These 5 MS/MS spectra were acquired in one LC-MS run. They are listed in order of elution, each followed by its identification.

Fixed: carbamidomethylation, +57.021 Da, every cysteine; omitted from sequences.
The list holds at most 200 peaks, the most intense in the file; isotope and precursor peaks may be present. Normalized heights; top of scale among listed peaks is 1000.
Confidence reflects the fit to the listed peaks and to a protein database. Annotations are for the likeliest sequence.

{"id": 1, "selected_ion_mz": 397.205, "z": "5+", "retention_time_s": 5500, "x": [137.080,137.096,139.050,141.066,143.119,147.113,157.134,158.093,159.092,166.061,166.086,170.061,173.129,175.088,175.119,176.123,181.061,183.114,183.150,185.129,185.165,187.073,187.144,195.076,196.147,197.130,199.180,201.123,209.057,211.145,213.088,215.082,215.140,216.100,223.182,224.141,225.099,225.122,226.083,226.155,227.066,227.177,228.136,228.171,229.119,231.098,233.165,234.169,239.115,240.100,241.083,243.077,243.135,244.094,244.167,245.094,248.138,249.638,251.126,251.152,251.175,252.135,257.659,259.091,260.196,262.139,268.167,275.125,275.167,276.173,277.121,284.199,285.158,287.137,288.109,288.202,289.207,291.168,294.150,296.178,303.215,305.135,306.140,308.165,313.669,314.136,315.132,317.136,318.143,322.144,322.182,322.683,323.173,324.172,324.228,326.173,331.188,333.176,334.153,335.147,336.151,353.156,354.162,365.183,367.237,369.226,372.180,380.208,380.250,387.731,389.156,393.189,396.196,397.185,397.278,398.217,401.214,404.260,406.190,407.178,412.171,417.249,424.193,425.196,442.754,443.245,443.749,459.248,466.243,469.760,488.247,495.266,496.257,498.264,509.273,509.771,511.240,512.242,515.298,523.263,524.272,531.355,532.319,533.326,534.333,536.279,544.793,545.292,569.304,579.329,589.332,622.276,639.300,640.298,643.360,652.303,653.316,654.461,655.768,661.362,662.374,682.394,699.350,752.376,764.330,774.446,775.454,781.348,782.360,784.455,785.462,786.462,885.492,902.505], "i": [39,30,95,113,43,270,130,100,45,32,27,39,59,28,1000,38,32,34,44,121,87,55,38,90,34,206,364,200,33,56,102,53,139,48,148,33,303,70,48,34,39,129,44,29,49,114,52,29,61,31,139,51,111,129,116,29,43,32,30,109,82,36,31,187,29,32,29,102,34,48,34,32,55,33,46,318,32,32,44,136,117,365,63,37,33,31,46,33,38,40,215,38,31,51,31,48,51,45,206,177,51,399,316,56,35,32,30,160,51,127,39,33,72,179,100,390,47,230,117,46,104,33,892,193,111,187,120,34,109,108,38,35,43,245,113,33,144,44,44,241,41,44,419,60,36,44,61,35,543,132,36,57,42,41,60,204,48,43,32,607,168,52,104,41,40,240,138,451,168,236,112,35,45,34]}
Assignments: 175.119 is y_1, 303.215 is y_2, 404.260 is y_3, 532.319 is y_4, 661.362 is y_5, 331.188 is y_5++, 774.446 is y_6, 387.731 is y_6++, 902.505 is y_7, 509.273 is y_8++, 544.793 is y_9++, 225.099 is b_2, 353.156 is b_3, 424.193 is b_4, 523.263 is b_5, 262.139 is b_5++, 652.303 is b_6, 781.348 is b_7, 158.093 is y_1-NH3, 515.298 is y_4-NH3, 257.659 is y_4-H2O++, 643.360 is y_5-H2O, 322.182 is y_5-H2O++, 885.492 is y_7-NH3, 442.754 is y_7-H2O++, 443.245 is y_7-NH3++, 536.279 is y_9-NH3++, 335.147 is b_3-H2O, 406.190 is b_4-H2O, 318.143 is b_6-NH3++, 764.330 is b_7-NH3, 396.196 is a_4, 495.266 is a_5, 496.257 is parent++++, 157.134 is int. LA-CO, 185.129 is int. LA, 187.073 is int. AD, 201.123 is int. VE-CO, 215.140 is int. EL-CO, 216.100 is int. SQ, 225.122 is int. EL-H2O, 229.119 is int. VE, 231.098 is int. EE-CO, 241.083 is int. EE-H2O, 243.135 is int. EL, 244.094 is int. DQ, 259.091 is int. EE, 287.137 is int. SQA, 315.132 is int. ADQ, 176.123 is y_1 iso1, 322.683 is y_5-H2O++ iso1, 336.151 is b_3-H2O iso1, 425.196 is b_4 iso1, 443.749 is y_7-NH3++ iso1, 509.771 is y_8++ iso1, 533.326 is y_4 iso1, 534.333 is y_4 iso2, 545.292 is y_9++ iso1, 775.454 is y_6 iso1
Proposed sequence: HSQAVEELADQLEQTKR (almost certain, 99%)
Mods: none
Bonds covered: 15 of 16
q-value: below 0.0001

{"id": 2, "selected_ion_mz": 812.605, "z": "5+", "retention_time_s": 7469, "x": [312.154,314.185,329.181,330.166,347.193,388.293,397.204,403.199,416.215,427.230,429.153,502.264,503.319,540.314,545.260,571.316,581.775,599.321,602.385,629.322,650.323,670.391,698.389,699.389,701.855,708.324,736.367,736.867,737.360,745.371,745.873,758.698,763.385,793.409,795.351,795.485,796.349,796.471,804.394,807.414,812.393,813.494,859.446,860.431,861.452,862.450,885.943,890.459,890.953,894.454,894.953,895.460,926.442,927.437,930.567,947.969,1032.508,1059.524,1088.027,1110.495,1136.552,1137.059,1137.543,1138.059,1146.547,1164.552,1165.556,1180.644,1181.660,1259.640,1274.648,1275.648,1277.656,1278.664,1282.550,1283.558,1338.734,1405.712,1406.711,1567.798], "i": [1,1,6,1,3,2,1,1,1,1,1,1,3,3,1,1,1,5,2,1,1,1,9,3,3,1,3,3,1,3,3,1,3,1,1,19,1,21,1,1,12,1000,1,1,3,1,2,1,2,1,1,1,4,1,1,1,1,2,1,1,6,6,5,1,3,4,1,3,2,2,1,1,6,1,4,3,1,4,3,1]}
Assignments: 388.293 is y_3, 503.319 is y_4, 602.385 is y_5, 930.567 is y_8, 1180.644 is y_10, 1338.734 is y_12, 1059.524 is y_18++, 1088.027 is y_19++, 1136.552 is y_20++, 650.323 is b_6, 1274.648 is b_12, 701.855 is b_13++, 745.371 is b_14++, 894.454 is b_17++, 629.322 is b_12-NH3++, 736.367 is b_14-H2O++, 793.409 is b_15-NH3++, 885.943 is b_17-NH3++, 329.181 is int. QLS, 416.215 is int. SSLQ, 429.153 is int. PGCN, 736.867 is b_14-H2O++ iso1, 745.873 is b_14++ iso1, 894.953 is b_17++ iso1, 895.460 is b_17++ iso2, 1137.059 is y_20++ iso1, 1275.648 is b_12 iso1
Proposed sequence: SSPHQLSLHSSLQSLNAPGCNFETQSASYSQLVDIKK (highly likely, 90%)
Mods: only the fixed ones
Bonds covered: 13 of 36
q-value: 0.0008

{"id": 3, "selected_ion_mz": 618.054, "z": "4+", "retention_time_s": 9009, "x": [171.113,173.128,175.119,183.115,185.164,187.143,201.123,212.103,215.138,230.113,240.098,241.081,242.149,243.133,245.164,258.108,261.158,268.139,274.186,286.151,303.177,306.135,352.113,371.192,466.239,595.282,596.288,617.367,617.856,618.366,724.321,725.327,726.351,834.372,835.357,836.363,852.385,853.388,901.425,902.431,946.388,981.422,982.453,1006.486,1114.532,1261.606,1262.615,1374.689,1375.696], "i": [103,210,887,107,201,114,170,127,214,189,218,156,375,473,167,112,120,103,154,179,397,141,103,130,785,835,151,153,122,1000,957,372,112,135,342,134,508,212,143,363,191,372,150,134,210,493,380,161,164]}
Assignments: 175.119 is y_1, 303.177 is y_2, 466.239 is y_3, 595.282 is y_4, 724.321 is y_5, 852.385 is y_6, 981.422 is y_7, 1114.532 is y_17++, 242.149 is b_2, 1375.696 is b_11, 286.151 is y_2-NH3, 834.372 is y_6-H2O, 835.357 is y_6-NH3, 215.138 is int. LE-CO, 230.113 is int. EQ-CO, 240.098 is int. EQ-H2O, 243.133 is int. LE, 258.108 is int. EQ, 261.158 is int. LF, 371.192 is int. LEQ, 596.288 is y_4 iso1, 725.327 is y_5 iso1, 836.363 is y_6-NH3 iso1, 853.388 is y_6 iso1
Proposed sequence: LQQLFNHTM[Oxidation]FVLEQEEYQR (almost certain, 99%)
Mods: oxidation on M9
Bonds covered: 9 of 18
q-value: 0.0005

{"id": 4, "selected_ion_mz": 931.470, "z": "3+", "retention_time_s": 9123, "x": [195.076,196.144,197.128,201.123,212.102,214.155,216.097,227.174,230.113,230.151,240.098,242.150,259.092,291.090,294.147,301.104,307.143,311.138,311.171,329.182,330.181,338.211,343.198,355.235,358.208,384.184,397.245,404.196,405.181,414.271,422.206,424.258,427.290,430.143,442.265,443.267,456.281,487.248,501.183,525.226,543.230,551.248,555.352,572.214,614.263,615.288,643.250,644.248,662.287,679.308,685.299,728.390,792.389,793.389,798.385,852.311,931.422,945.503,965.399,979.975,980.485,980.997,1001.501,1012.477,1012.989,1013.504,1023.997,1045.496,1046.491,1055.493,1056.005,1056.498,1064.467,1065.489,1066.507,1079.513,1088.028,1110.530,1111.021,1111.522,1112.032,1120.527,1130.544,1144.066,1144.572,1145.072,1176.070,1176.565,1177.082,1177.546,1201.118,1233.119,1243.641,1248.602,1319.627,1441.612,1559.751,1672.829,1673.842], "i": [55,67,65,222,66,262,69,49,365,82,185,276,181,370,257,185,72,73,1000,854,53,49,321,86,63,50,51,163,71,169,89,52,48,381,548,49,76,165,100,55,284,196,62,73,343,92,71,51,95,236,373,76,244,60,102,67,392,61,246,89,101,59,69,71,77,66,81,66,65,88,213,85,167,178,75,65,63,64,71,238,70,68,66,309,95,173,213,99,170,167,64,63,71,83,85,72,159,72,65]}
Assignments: 294.147 is y_2, 422.206 is y_3, 551.248 is y_4, 679.308 is y_5, 792.389 is y_6, 1055.493 is y_17++, 1176.070 is y_19++, 201.123 is b_2, 329.182 is b_3, 442.265 is b_4, 555.352 is b_5, 230.151 is y_2-CH4SO, 358.208 is y_3-CH4SO, 404.196 is y_3-H2O, 405.181 is y_3-NH3, 487.248 is y_4-CH4SO, 728.390 is y_6-CH4SO, 1001.501 is y_8-CH4SO, 1130.544 is y_9-CH4SO, 1110.530 is y_18-H2O++, 1144.066 is y_19-CH4SO++, 311.171 is b_3-H2O, 424.258 is b_4-H2O, 414.271 is a_4, 343.198 is int. TQI, 355.235 is int. QIL, 384.184 is int. QSPA, 456.281 is int. TQIL, 443.267 is b_4 iso1, 793.389 is y_6 iso1, 1144.572 is y_19-CH4SO++ iso1, 1145.072 is y_19-CH4SO++ iso2, 1176.565 is y_19++ iso1
Proposed sequence: VTQILQSPAFREDLECLIQEQM[Oxidation]K (almost certain, 99%)
Mods: oxidation on M22
Bonds covered: 10 of 22
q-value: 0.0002

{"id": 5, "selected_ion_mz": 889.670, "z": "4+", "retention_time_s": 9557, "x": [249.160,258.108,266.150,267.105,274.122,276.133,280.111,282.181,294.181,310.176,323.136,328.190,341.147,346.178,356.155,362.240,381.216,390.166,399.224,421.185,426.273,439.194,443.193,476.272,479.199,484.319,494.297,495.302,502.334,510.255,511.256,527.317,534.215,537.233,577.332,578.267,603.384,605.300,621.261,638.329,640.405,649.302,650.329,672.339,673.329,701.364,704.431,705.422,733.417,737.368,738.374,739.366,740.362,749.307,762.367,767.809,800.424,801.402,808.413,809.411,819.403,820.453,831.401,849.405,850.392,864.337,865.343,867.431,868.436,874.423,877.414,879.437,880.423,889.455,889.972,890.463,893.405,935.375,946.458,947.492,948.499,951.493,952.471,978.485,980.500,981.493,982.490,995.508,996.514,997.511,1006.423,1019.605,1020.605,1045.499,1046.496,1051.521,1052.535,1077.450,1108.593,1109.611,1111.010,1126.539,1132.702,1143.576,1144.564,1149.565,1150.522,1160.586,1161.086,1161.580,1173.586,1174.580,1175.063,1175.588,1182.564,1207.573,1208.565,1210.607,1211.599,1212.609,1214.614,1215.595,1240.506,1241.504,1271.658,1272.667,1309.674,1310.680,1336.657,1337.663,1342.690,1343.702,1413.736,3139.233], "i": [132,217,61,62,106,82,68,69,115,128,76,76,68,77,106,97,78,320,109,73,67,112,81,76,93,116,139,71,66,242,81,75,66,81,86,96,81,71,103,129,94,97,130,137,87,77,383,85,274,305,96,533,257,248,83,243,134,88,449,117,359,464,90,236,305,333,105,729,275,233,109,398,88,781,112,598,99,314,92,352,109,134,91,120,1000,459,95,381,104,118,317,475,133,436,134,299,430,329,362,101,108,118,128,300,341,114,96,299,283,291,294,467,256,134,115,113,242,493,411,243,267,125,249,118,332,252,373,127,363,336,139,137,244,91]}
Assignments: 510.255 is y_4, 739.366 is y_6, 867.431 is y_7, 980.500 is y_8, 1143.576 is y_9, 1214.614 is y_10, 426.273 is b_4, 527.317 is b_5, 640.405 is b_6, 800.424 is b_7, 947.492 is b_8, 1173.586 is b_10, 1336.657 is b_11, 849.405 is y_7-H2O, 850.392 is y_7-NH3, 1126.539 is y_9-NH3, 737.368 is b_13-NH3++, 258.108 is int. DAA, 356.155 is int. PGSN, 390.166 is int. PEY, 399.224 is int. SPLT, 537.233 is int. FPEY, 511.256 is y_4 iso1, 868.436 is y_7 iso1, 948.499 is b_8 iso1, 1337.663 is b_11 iso1
Proposed sequence: KSPLTICFPEYPGSNTYEDAAAYIQTQFESK (highly likely, 90%)
Mods: only the fixed ones
Bonds covered: 13 of 30
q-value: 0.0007

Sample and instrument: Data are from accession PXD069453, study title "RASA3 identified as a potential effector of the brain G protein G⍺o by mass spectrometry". Origin (species): Mus musculus. The sample was digested using trypsin. Data were collected on Q Exactive Plus.